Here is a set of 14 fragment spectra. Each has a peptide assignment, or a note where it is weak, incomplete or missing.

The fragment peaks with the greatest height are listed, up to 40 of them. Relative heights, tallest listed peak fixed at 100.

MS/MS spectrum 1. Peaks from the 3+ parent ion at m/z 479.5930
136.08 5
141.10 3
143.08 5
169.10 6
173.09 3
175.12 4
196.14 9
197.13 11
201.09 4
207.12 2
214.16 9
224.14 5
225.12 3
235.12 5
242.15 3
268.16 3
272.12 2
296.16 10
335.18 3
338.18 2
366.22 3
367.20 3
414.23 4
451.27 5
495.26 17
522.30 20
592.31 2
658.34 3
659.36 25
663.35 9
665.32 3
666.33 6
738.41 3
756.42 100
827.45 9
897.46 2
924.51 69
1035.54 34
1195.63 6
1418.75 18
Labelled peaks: 175.12 (y_1 +R); 338.18 (y_2 +Y); 451.27 (y_3 +L); 522.30 (y_4 +A); 659.36 (y_5 +H); 756.42 (y_6 +P); 827.45 (y_7 +A); 414.23 (y_7^2); 924.51 (y_8 +P); 1195.63 (y_11 +AAE); 242.15 (b_2 +QL); 1035.54 (y_9-H2O); 224.14 (b_2-H2O); 225.12 (b_2-NH3); 296.16 (b_3-NH3); 366.22 (b_4-H2O); 367.20 (b_4-NH3); 495.26 (b_5-H2O); 592.31 (b_6-H2O); 663.35 (b_7-H2O); 897.46 (b_9-H2O); 214.16 (a_2); 141.10 (int. PA-CO); 143.08 (int. AA); 169.10 (int. PA); 173.09 (int. AE-CO); 201.09 (int. AE); 207.12 (int. PH-CO); 235.12 (int. PH); 272.12 (int. AAE); 136.08 (immonium Y)
Proposed sequence: QLAAEPAPHALYR
Certainty: 0.99
Modified residues: none
Intensity explained: 87%
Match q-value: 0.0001

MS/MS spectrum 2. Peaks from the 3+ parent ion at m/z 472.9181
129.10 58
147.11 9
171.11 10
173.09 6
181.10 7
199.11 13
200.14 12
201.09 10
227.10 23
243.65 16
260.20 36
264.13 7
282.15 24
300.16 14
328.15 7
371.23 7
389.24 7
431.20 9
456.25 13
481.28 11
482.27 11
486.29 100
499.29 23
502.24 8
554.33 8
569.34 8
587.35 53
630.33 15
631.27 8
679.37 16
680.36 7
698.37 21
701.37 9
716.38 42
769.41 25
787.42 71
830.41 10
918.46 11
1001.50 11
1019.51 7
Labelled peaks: 147.11 (y_1 +K); 260.20 (y_2 +L); 389.24 (y_3 +E); 486.29 (y_4 +P); 243.65 (y_4^2); 587.35 (y_5 +T); 716.38 (y_6 +E); 787.42 (y_7 +A); 918.46 (y_8 +M); 1019.51 (y_9 +T); 200.14 (b_2 +AK); 499.29 (b_5 +PTT); 630.33 (b_6 +M); 701.37 (b_7 +A); 830.41 (b_8 +E); 129.10 (y_1-H2O); 371.23 (y_3-H2O); 698.37 (y_6-H2O); 769.41 (y_7-H2O); 1001.50 (y_9-H2O); 481.28 (b_5-H2O); 482.27 (b_5-NH3); 171.11 (int. PT-CO); 173.09 (int. AE-CO); 181.10 (int. PT-H2O); 199.11 (int. PT); 201.09 (int. AE); 227.10 (int. PE); 282.15 (int. PTT-H2O); 300.16 (int. PTT); 328.15 (int. ETP); 431.20 (int. PTTM); 502.24 (int. PTTMA)
Proposed sequence: AKPTTMAETPELK
Certainty: 0.99
Modified residues: none
Intensity explained: 91%
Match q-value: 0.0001
Source protein: LIM and SH3 domain protein Lasp (LOC113500321, A0A7E5W8R7)

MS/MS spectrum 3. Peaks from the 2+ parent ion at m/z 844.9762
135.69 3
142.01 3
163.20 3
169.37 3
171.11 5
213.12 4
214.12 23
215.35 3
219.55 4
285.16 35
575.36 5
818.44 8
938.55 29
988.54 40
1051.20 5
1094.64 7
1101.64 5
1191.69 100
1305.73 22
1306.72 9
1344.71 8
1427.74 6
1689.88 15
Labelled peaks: 938.55 (y_8); 1094.64 (y_10 +GV); 1191.69 (y_11 +P); 1305.73 (y_12 +N); 214.12 (b_2 +VN); 285.16 (b_3 +A); 171.11 (int. AV)
Proposed sequence: VNAVNPGVIETGIHLR
Certainty: 0.90
Modified residues: none
Intensity explained: 64%
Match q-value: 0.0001

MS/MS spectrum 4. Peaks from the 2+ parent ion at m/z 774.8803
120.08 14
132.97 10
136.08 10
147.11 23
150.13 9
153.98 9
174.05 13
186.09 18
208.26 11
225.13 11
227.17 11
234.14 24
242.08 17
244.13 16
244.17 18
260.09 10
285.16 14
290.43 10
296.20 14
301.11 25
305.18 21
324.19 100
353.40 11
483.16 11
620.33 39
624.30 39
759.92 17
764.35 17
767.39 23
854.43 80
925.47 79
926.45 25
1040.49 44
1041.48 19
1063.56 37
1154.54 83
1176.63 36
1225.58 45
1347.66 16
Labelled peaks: 147.11 (y_1 +K); 234.14 (y_2 +S); 305.18 (y_3 +A); 620.33 (y_6 +SDL); 767.39 (y_7 +F); 854.43 (y_8 +S); 925.47 (y_9 +A); 1040.49 (y_10 +D); 1154.54 (y_11 +N); 1225.58 (y_12 +A); 225.13 (b_2 +[Gln->pyro-Glu]-QI); 324.19 (b_3 +V); 624.30 (b_6 +AND); 764.35 (b_8-H2O); 296.20 (a_3); 186.09 (int. AN); 285.16 (int. VAN); 301.11 (int. AND); 120.08 (immonium F)
Proposed sequence: [Gln->pyro-Glu]-QIVANDASFSDLASK
Certainty: 0.99
Modified residues: cyclisation to pyroglutamate on the N-terminus
Intensity explained: 69%
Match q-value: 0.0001
Source protein: Peptidyl-prolyl cis-trans isomerase (LOC113499248, A0A7E5W5F6)

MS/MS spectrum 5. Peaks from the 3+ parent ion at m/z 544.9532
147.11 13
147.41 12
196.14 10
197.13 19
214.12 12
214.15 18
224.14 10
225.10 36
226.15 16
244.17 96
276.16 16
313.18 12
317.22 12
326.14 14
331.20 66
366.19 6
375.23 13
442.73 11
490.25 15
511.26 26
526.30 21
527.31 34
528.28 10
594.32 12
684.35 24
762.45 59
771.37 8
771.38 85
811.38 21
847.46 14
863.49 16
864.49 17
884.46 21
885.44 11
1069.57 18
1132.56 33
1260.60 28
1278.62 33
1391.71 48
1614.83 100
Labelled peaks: 375.23 (y_3 +LSR); 490.25 (y_4 +D); 684.35 (y_6 +GH); 771.38 (y_7 +S); 884.46 (y_8 +L); 442.73 (y_8^2); 511.26 (y_9^2 +H); 1278.62 (y_11 +EQ); 1391.71 (y_12 +I); 1132.56 (y_10-NH3); 1260.60 (y_11-H2O); 224.14 (b_2-H2O); 594.32 (b_5-H2O); 366.19 (b_6-H2O^2); 214.15 (a_2)
Proposed sequence: QLIEQHLSGHDLSR
Certainty: 0.99
Modified residues: none
Intensity explained: 37%
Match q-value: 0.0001
Source protein: RNA cytidine acetyltransferase (LOC113500035, A0A7E5W744)

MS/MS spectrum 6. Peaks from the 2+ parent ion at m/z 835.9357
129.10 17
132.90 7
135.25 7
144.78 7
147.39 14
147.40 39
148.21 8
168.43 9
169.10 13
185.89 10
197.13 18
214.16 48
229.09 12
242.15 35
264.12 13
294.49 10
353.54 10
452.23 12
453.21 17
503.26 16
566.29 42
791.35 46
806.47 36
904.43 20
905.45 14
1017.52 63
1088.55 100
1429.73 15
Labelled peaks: 503.26 (y_4); 791.35 (y_6 +C[Carbamidomethyl]Q); 904.43 (y_7 +L); 1017.52 (y_8 +L); 1088.55 (y_9 +A); 1429.73 (y_12 +NNL); 242.15 (b_2 +QL); 129.10 (y_1-H2O); 452.23 (b_4-H2O); 453.21 (b_4-NH3); 566.29 (b_5-NH3); 214.16 (a_2); 229.09 (int. NN)
Proposed sequence: QLNNLALLC[Carbamidomethyl]QNQNK
Certainty: 0.90
Modified residues: carbamidomethylation on C9
Intensity explained: 67%
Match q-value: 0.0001

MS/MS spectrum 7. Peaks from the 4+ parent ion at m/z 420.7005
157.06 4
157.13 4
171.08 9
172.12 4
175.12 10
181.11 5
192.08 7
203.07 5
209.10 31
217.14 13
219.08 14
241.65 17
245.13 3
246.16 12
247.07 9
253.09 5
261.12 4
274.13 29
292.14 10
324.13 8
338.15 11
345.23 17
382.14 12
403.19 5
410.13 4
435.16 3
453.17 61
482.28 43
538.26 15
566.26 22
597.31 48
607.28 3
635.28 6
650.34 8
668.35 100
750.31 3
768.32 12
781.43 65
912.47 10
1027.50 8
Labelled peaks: 175.12 (y_1 +R); 246.16 (y_2 +A); 345.23 (y_3 +V); 482.28 (y_4 +H); 241.65 (y_4^2); 597.31 (y_5 +D); 668.35 (y_6 +A); 781.43 (y_7 +L); 912.47 (y_8 +M); 1027.50 (y_9 +D); 209.10 (b_2 +AH); 338.15 (b_3 +E); 453.17 (b_4 +D); 566.26 (b_5 +L); 768.32 (b_7 +SD); 650.34 (y_6-H2O); 435.16 (b_4-H2O); 635.28 (b_6-H2O); 750.31 (b_7-H2O); 181.11 (a_2); 538.26 (a_5); 203.07 (int. SD); 217.14 (int. ML-CO); 219.08 (int. DM-CO); 245.13 (int. ML); 247.07 (int. DM); 253.09 (int. DH); 382.14 (int. HED)
Proposed sequence: AHEDLSDMLADHVAR
Certainty: 0.99
Modified residues: none
Intensity explained: 86%
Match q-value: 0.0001

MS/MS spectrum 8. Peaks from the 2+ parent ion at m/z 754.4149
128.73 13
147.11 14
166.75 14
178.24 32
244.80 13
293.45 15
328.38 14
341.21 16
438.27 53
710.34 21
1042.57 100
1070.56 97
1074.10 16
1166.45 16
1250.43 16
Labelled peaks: 147.11 (y_1 +K); 341.21 (y_3 +PP); 438.27 (y_4 +P); 1070.56 (b_11); 1042.57 (a_11)
Proposed sequence: RSATAPSSVNVPPPK
Certainty: 0.60
Alternative assignments: something unlisted 0.40

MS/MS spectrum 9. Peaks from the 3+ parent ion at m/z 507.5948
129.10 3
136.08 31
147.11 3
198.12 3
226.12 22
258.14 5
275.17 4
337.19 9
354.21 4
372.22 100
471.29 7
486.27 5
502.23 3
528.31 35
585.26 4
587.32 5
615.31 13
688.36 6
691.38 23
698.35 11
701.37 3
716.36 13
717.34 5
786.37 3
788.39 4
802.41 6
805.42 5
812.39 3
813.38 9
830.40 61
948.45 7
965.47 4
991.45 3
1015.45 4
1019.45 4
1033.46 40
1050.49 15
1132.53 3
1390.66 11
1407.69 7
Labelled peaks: 147.11 (y_1 +K); 275.17 (y_2 +Q); 372.22 (y_3 +P); 471.29 (y_4 +V); 528.31 (y_5 +G); 691.38 (y_6 +Y); 805.42 (y_7 +N); 1407.69 (y_12); 486.27 (b_4); 615.31 (b_5 +E); 716.36 (b_6 +T); 830.40 (b_7 +N); 1050.49 (b_9 +YG); 129.10 (y_1-H2O); 258.14 (y_2-NH3); 788.39 (y_7-NH3); 1390.66 (y_12-NH3); 354.21 (b_3-NH3); 698.35 (b_6-H2O); 812.39 (b_7-H2O); 813.38 (b_7-NH3); 1033.46 (b_9-NH3); 1132.53 (b_10-NH3); 587.32 (a_5); 688.36 (a_6); 802.41 (a_7); 198.12 (int. PQ-CO); 226.12 (int. PQ); 502.23 (int. TRDE); 136.08 (immonium Y)
Proposed sequence: LTRDETNYGVPQK
Certainty: 0.99
Modified residues: none
Intensity explained: 91%
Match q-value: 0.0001
Source protein: Small ribosomal subunit protein RACK1 (LOC118272196, A0A2H1WAA4)

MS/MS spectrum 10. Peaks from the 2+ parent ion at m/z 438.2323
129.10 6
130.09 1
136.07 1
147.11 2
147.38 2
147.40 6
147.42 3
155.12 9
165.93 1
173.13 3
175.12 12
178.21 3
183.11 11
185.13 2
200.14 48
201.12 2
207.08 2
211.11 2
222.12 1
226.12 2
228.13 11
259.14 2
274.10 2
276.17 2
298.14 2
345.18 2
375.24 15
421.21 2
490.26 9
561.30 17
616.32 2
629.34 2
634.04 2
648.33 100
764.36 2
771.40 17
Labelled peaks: 175.12 (y_1 +R); 276.17 (y_2 +T); 375.24 (y_3 +V); 490.26 (y_4 +D); 561.30 (y_5 +A); 648.33 (y_6 +S); 228.13 (b_2 +NL); 259.14 (y_2-NH3); 211.11 (b_2-NH3); 298.14 (b_3-NH3); 200.14 (a_2); 173.13 (int. LS-CO); 183.11 (int. LS-H2O); 201.12 (int. LS)
Proposed sequence: NLSADVTR
Certainty: 0.99
Modified residues: none
Intensity explained: 77%
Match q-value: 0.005

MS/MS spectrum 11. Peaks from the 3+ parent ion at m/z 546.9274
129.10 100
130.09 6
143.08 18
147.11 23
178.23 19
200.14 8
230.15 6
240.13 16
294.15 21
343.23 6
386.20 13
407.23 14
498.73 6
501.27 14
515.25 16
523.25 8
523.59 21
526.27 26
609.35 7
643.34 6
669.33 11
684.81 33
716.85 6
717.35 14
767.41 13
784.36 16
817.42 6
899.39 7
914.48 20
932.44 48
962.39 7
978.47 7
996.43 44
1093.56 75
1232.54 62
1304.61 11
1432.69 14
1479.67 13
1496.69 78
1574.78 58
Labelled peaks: 147.11 (y_1 +K); 294.15 (y_2 +M[Oxidation]); 407.23 (y_3 +I); 669.33 (y_5 +FD); 784.36 (y_6 +D); 899.39 (y_7 +D); 996.43 (y_8 +P); 498.73 (y_8^2); 684.81 (y_11^2 +DEK); 1496.69 (y_12 +K); 523.25 (y_13^3 +A); 143.08 (b_2 +AA); 386.20 (b_4 +KD); 515.25 (b_5 +E); 643.34 (b_6 +K); 1232.54 (b_11); 129.10 (y_1-H2O); 130.09 (y_1-NH3); 230.15 (y_2-CH4SO); 343.23 (y_3-CH4SO); 932.44 (y_8-CH4SO); 1304.61 (y_11-CH4SO); 1432.69 (y_12-CH4SO); 1479.67 (y_12-NH3); 200.14 (int. AK); 501.27 (int. KDEK)
Proposed sequence: AAKDEKPDDFDIM[Oxidation]K
Certainty: 0.99
Modified residues: oxidation on M13
Intensity explained: 67%
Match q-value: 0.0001
Source protein: Protein MIX23 (LOC113500741, A0A7E5W9W2)

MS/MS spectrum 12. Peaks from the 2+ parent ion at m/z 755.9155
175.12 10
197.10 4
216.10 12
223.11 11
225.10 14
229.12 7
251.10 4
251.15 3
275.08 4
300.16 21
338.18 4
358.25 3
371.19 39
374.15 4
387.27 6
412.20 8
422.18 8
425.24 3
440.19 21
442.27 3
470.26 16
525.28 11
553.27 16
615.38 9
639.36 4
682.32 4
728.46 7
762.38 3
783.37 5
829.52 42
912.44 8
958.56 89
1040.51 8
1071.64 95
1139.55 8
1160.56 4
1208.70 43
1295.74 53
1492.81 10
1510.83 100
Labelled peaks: 175.12 (y_1 +R); 387.27 (y_3 +LV); 615.38 (y_5 +VE); 728.46 (y_6 +I); 829.52 (y_7 +T); 958.56 (y_8 +E); 1071.64 (y_9 +L); 1208.70 (y_10 +H); 1295.74 (y_11 +S); 216.10 (b_2 +SQ); 440.19 (b_4 +SH); 553.27 (b_5 +L); 682.32 (b_6 +E); 783.37 (b_7 +T); 639.36 (y_11-H2O^2); 422.18 (b_4-H2O); 412.20 (a_4); 525.28 (a_5); 1510.83 (parent); 197.10 (int. SH-CO); 225.10 (int. SH); 229.12 (int. VE); 251.15 (int. HL); 338.18 (int. SHL)
Proposed sequence: SQSHLETIVELVR
Certainty: 0.99
Modified residues: none
Intensity explained: 79%
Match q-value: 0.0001
Source protein: Uncharacterized protein LOC113508424 isoform X1 (LOC113508424, A0A7E5X4B8)

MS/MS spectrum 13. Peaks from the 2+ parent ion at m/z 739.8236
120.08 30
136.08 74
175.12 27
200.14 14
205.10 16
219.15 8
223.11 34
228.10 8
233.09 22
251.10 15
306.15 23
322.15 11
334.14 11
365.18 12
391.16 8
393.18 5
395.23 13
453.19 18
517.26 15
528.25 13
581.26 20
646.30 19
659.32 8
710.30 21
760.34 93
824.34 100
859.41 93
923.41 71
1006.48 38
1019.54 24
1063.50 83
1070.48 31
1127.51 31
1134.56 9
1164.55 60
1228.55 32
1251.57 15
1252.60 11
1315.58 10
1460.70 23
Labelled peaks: 175.12 (y_1 +R); 322.15 (y_2 +M[Oxidation]); 453.19 (y_3 +M); 581.26 (y_4 +Q); 710.30 (y_5 +E); 824.34 (y_6 +N); 923.41 (y_7 +V); 1070.48 (y_8 +F); 1127.51 (y_9 +G); 1228.55 (y_10 +T); 1315.58 (y_11 +S); 251.10 (b_2 +YS); 517.26 (y_4-CH4SO); 646.30 (y_5-CH4SO); 760.34 (y_6-CH4SO); 859.41 (y_7-CH4SO); 1006.48 (y_8-CH4SO); 1063.50 (y_9-CH4SO); 1164.55 (y_10-CH4SO); 1251.57 (y_11-CH4SO); 233.09 (b_2-H2O); 334.14 (b_3-H2O); 391.16 (b_4-H2O); 223.11 (a_2); 205.10 (int. GF); 306.15 (int. TGF); 393.18 (int. STGF); 120.08 (immonium F); 136.08 (immonium Y)
Proposed sequence: YSTGFVNEQMM[Oxidation]R
Certainty: 0.95
Alternative assignments: YSTGFVNEQM[Oxidation]MR 0.05
Modified residues: oxidation on M11
Intensity explained: 88%
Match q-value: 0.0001
Source protein: NADH-cytochrome b5 reductase (LOC113508463, A0A7E5X2B7)

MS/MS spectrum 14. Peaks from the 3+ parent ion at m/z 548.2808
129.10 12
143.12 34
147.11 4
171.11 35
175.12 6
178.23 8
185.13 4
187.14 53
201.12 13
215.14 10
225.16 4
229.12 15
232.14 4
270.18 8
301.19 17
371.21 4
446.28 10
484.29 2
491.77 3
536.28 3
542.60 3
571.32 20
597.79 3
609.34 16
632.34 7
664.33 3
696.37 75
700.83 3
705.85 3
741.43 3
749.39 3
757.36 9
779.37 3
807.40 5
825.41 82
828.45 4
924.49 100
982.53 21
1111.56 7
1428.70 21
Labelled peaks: 147.11 (y_1 +K); 371.21 (y_3 +SH); 484.29 (y_4 +L); 571.32 (y_5 +S); 741.43 (y_7 +GI); 828.45 (y_8 +S); 982.53 (y_10 +GP); 491.77 (y_10^2); 1111.56 (y_11 +E); 664.33 (y_13^2 +SE); 1428.70 (y_14 +T); 215.14 (b_2 +TI); 129.10 (y_1-H2O); 705.85 (y_14-H2O^2); 187.14 (a_2); 542.60 (parent-NH3^3)
Proposed sequence: TITSEEGPSGISLSHK
Certainty: 0.99
Modified residues: none
Intensity explained: 27%
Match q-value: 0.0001
Source protein: Chromodomain-helicase-DNA-binding protein 7 (LOC113501251, A0A7E5WBN9)

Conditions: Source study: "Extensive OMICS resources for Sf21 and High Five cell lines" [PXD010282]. Species in the dataset: Spodoptera frugiperda and Trichoplusia ni. The proteins were cleaved with trypsin. Note that fragments of known charge are reported as if singly charged.